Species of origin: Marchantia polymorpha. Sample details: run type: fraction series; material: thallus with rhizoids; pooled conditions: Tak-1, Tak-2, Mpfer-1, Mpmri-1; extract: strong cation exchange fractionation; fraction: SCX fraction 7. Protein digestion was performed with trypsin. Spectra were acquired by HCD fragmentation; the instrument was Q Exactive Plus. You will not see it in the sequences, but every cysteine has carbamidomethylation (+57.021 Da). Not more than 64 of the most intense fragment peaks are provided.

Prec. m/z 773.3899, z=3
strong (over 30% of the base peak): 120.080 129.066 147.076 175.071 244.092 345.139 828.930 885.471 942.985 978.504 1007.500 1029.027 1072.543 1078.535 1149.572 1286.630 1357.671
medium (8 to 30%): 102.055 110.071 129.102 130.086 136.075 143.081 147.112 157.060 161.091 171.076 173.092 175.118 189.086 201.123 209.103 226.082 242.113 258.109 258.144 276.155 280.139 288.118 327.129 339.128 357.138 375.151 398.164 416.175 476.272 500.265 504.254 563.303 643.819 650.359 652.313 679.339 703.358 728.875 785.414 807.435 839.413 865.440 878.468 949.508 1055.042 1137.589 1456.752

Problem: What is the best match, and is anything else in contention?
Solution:
1. SSSTADLSLVAHAAPAFESSLEK: 99%

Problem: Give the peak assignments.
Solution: y1 (147.112), y2 (276.155), y4 (476.272), y5 (563.303), y7 (839.413), y9 (1007.500), y9^2 (504.254), y10 (1078.535), y11 (1149.572), y12 (1286.630), y12^2 (643.819), y13 (1357.671), y13^2 (679.339), y14^2 (728.875), y15^2 (785.414), y16^2 (828.930), y17^2 (885.471), y18^2 (942.985), y19^2 (978.504), y20^2 (1029.027), y21^2 (1072.543), b2 (175.071), y1-H2O (129.102), y1-NH3 (130.086), y2-H2O (258.144), b2-H2O (157.060), b3-H2O (244.092), b4-H2O (345.139), b5-H2O (416.175), a2 (147.076), int AA (143.081), int ST-CO (161.091), int ST-H2O (171.076), int TA (173.092), int ST (189.086), int LS (201.123), int AH (209.103), int AHA (280.139), int TAD (288.118), int STAD (375.151), imm. E (102.055), imm. H (110.071), imm. F (120.080)

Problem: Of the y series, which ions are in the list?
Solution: y1, y2, y4, y5, y7, y9, y10, y11, y12, y13, y14, y15, y16, y17, y18, y19, y20 and y21.

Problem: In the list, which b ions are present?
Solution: b2.

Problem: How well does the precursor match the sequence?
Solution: Calculated m/z: 773.3885; error: +1.8 ppm.

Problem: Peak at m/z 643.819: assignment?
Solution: mz=643.819; ion=y12^2; description=the last 12 residues (HAAPAFESSLEK), charge 2+